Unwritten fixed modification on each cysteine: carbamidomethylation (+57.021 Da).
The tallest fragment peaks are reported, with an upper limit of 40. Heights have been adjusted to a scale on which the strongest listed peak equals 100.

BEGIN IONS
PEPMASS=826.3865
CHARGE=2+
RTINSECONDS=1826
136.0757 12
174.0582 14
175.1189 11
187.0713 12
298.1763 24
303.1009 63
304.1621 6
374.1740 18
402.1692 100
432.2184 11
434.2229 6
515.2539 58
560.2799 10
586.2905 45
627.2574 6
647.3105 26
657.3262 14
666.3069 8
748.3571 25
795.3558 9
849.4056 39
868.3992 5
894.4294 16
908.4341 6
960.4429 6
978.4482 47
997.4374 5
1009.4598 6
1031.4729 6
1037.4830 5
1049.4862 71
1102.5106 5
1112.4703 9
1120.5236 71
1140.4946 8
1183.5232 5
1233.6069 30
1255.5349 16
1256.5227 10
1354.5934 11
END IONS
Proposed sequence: (+43.01)-M(+15.99)EVLAAETTSQQER - 99%
Modified residues: carbamylation on the N-terminus and oxidation on M1; Chemical formula: C65H110N20O28S; Calculated monoisotopic mass: 1650.7519 Da; Error: +4.0 ppm; Share of listed intensity explained: 42%; Bonds covered: 11 of 13; Source protein: Paralemmin-1 (PALM, O75781); Protein positions: 1-14; Observed mass: 1650.758 Da; Stretches of unproven order: M1-V3
Fragment annotation: 175.1189 is y(1) | 304.1621 is y(2) | 432.2184 is y(3) | 560.2799 is y(4) | 647.3105 is y(5) | 748.3571 is y(6) | 849.4056 is y(7) | 960.4429 is y(8)-H2O | 978.4482 is y(8) | 1031.4729 is y(9)-H2O | 1049.4862 is y(9) | 1102.5106 is y(10)-H2O | 1120.5236 is y(10) | 1233.6069 is y(11)

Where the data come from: The sample originates from Homo sapiens. Conditions of this sample: run type: fraction series; strain: Hep3B; material: cells; health: hepatocellular carcinoma; method: Q Exactive, data-dependent LC-MS/MS; fraction: fraction 22. Tandem mass spectra were obtained by HCD.